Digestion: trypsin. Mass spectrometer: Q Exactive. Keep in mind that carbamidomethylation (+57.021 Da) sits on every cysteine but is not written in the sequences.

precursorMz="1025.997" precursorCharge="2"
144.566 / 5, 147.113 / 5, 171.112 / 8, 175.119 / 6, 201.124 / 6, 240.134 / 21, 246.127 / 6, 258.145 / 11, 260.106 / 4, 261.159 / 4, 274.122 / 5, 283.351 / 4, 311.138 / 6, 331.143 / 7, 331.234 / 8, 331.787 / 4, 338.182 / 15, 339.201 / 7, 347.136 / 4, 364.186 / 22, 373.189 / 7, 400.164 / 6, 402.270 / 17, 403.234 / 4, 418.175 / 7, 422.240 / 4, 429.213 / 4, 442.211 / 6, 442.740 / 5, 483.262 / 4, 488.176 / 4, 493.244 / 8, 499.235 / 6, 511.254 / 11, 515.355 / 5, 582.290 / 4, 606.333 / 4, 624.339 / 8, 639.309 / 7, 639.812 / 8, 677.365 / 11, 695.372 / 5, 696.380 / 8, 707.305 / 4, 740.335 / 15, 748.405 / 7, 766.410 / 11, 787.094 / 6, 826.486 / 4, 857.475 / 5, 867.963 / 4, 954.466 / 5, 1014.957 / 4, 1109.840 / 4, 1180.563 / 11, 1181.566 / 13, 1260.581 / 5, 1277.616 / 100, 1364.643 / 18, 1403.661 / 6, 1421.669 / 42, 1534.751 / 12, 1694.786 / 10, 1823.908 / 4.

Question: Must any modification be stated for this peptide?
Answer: No modification to report.

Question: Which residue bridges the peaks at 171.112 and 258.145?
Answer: Peak-to-peak difference 87.033; matches serine (S), residue mass 87.032.

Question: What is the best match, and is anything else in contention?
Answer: VASVCLGSPPETISWEYR (confidence 0.99)

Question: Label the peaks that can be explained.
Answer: 171.11 b2, 175.12 y1, 201.12 int IS, 240.13 b3-H2O, 246.13 int CL-CO, 258.15 b3, 260.11 int VC, 274.12 int CL, 331.14 int CLG, 338.18 y2, 339.20 b4-H2O, 347.14 int SVC, 373.19 int VCL, 418.18 int ASVC, 499.24 b5-H2O, 639.31 y10++, 639.81 y10++ M+1, 740.34 y5, 954.47 y7, 1180.56 y9, 1181.57 y9 M+1, 1260.58 y10-NH3, 1277.62 y10, 1364.64 y11, 1403.66 y12-H2O, 1421.67 y12, 1534.75 y13, 1694.79 y14

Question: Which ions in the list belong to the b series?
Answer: b2 and b3.

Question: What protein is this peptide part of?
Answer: Bleomycin hydrolase (A0A8C4E6G3), residues 226 to 243 (not unique: other genes encoding it, 7).

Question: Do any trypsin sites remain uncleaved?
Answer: None.

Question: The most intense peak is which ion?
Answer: The ion at m/z 1277.616 is y10, corresponding to the last 10 residues (PPETISWEYR), charge 1+.